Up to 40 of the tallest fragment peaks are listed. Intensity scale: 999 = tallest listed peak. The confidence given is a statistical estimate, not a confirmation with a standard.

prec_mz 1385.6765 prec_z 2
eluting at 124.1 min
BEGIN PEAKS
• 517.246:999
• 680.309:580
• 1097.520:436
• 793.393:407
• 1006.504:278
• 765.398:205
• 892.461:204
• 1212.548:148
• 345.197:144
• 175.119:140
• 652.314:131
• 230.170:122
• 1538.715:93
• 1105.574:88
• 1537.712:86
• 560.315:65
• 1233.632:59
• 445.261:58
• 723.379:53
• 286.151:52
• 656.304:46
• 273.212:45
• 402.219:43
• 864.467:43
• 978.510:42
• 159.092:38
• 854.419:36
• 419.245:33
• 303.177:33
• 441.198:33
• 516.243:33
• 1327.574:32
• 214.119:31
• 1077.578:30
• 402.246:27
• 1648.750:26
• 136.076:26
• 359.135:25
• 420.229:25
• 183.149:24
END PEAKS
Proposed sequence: [+229.1629]-DGDYIVNVQPIDDGWMYGTVQR
Posterior probability: 99%
Mods: a TMT 6/10/11-plex tag on the N-terminus
Elemental formula: C120[13C]4H185N30[15N]O39S
Protein: LIM zinc-binding domain-containing Nebulette (Nebl, Q9DC07)
Position in protein: 233-254
Taxon: Mus musculus
Measured neutral mass: 2769.338 Da
Order not fixed by the main ion series: P10-I11, G14-W15, G18-T19
Peak assignments:
b(3)	517.246
b(4)	680.309
y(9)	1097.520
b(5)	793.393
b(7)	1006.504
a(5)	765.398
b(6)	892.461
y(10)	1212.548
b(1)	345.197
y(1)	175.119
a(4)	652.314
intact tag	230.170
y(13) 13C	1538.715
b(8)	1105.574
y(13)	1537.712
y(5)	560.315
b(9)	1233.632
y(6)	723.379
y(2)-17	286.151
b(2)	402.219
a(6)	864.467
a(7)	978.510
immonium W	159.092
y(7)	854.419
y(2)	303.177
int(PIDD)	441.198
y(11)	1327.574
int(VN)	214.119
a(8)	1077.578
y(3)	402.246
y(14)-17	1648.750
immonium Y	136.076
int(DGW)	359.135

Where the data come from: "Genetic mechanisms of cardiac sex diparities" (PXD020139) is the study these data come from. The sample was taken from Mus musculus. The sample: material: heart; mixed conditions: sexes and strains or genotypes in one TMT set; fraction: 3. Proteolysis was carried out with trypsin. Fragmentation by HCD; spectra measured on Q Exactive HF.